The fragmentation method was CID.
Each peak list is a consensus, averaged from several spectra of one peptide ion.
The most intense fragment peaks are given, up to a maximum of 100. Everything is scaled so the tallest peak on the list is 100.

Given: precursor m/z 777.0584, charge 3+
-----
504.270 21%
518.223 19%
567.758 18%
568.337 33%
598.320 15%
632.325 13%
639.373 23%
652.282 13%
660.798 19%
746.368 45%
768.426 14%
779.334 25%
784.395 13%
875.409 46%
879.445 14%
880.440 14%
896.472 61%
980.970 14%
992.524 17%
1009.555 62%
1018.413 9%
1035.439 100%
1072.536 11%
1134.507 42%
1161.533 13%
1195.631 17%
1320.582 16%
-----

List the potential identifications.
  LINQVAQEIWVC(+57.02)ENQEVTR	0.99

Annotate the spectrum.
504.270: y4
518.223: y8²⁺
567.758: y9²⁺
568.337: b5
632.325: y5
639.373: b6
652.282: y10-NH3²⁺
660.798: y10²⁺
746.368: y6
875.409: y7
879.445: b8-NH3
880.440: b8-NH3 isotope
896.472: b8
992.524: b9-NH3
1009.555: b9
1018.413: y8-NH3
1035.439: y8
1134.507: y9
1195.631: b10
1320.582: y10

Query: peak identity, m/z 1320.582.
m/z 1320.582, ion y10, the last 10 residues (WVCENQEVTR), charge 1+.

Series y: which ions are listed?
y4, y5, y6, y7, y8, y9 and y10.

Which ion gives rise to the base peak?
m/z 1035.439 represents y8, namely the last 8 residues (CENQEVTR), charge 1+.

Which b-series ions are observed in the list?
b5, b6, b8, b9 and b10.